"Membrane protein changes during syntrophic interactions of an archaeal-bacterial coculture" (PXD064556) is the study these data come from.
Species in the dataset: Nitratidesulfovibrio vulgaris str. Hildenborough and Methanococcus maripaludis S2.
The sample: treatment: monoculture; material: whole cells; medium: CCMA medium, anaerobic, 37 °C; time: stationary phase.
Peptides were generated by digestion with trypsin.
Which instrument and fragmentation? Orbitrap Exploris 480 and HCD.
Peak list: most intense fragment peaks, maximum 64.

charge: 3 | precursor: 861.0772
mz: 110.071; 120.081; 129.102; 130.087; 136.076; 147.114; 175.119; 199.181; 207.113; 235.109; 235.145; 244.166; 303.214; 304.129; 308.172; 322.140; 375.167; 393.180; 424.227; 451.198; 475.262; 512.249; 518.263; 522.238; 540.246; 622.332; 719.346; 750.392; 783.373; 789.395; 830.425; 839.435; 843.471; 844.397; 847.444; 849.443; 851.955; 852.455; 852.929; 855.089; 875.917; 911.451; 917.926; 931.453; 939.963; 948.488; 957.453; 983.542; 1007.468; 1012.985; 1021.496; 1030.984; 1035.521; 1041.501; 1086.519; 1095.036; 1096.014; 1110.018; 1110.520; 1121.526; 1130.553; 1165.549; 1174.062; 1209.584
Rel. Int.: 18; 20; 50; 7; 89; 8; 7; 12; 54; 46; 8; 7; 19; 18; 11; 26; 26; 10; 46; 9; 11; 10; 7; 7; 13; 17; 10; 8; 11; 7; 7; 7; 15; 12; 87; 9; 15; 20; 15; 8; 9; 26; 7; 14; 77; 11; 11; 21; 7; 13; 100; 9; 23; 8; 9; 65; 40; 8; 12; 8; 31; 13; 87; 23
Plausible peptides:
- YASAFYGPFRDAAESTPQFGDRK (99%)
Elemental formula: C117H165N31O36
Explained intensity: 77%
Bonds covered: 16 of 22
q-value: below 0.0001
Organism: Methanococcus maripaludis
Observed mass: 2580.210 Da
Order not fixed by the main ion series: P8-F9, R10-E14, G20-D21
What each peak is: 147.114 y1, 303.214 y2, 475.262 y4, 622.332 y5, 750.392 y6, 847.444 y7, 424.227 y7++, 948.488 y8, 1035.521 y9, 518.263 y9++, 789.395 y14++, 911.451 y16++, 939.963 y17++, 1021.496 y18++, 1095.036 y19++, 1130.553 y20++, 1174.062 y21++, 1209.584 y22++, 235.109 b2, 322.140 b3, 393.180 b4, 540.246 b5, 129.102 y1-H2O, 130.087 y1-NH3, 830.425 y7-NH3, 931.453 y8-NH3, 1012.985 y18-NH3++, 1086.519 y19-NH3++, 1121.526 y20-H2O++, 1165.549 y21-NH3++, 304.129 b3-H2O, 375.167 b4-H2O, 522.238 b5-H2O, 207.113 a2, 512.249 a5, 120.081 imm F, 136.076 imm Y